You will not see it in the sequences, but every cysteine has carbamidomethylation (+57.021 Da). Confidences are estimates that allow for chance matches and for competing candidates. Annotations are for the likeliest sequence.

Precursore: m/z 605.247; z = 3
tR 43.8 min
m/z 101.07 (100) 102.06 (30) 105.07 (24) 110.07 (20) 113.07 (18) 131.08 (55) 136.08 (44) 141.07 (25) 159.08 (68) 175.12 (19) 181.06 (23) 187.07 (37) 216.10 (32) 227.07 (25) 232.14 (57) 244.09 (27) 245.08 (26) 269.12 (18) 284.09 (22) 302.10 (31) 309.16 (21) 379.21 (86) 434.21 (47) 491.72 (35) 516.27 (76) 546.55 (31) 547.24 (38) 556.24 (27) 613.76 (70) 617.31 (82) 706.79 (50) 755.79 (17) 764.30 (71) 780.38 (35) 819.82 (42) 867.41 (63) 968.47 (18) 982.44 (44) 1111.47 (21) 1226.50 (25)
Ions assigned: [(101.07, "imm(Q)"), (102.06, "imm(E)"), (110.07, "imm(H)"), (131.08, "a2"), (136.08, "imm(Y)"), (141.07, "b2-H2O"), (159.08, "b2"), (175.12, "y1"), (187.07, "int. GE"), (216.10, "int. SQ"), (227.07, "int. ED-H2O"), (232.14, "y2"), (244.09, "int. QD"), (245.08, "int. ED"), (269.12, "b3-H2O"), (284.09, "int. DGE-H2O"), (302.10, "int. DGE"), (309.16, "y5^2"), (379.21, "y3"), (434.21, "y7^2"), (491.72, "y8^2"), (516.27, "y4"), (547.24, "y9-H2O^2"), (556.24, "y9^2"), (613.76, "y10^2"), (617.31, "y5"), (706.79, "y12^2"), (755.79, "y13-NH3^2"), (764.30, "y13^2"), (780.38, "y6"), (819.82, "y14-NH3^2"), (867.41, "y7"), (982.44, "y8"), (1111.47, "y9"), (1226.50, "y10")]
Shortlist:
1) ASQDGEDEDSYTHFGR 99%
Modifications: none
Chemical formula: C74H104N22O32
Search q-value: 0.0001
Precursor neutral mass: 1812.719 Da

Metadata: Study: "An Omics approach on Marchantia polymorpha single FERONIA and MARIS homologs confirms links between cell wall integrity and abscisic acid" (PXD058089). In terms of species, the sample is from Marchantia polymorpha. Conditions of this sample: run type: fraction series; material: thallus with rhizoids; pooled conditions: Tak-1, Tak-2, Mpfer-1, Mpmri-1; extract: strong cation exchange fractionation; fraction: SCX fraction 6. Proteins were cut into peptides with trypsin. Instrument: Q Exactive Plus (fragmentation by HCD).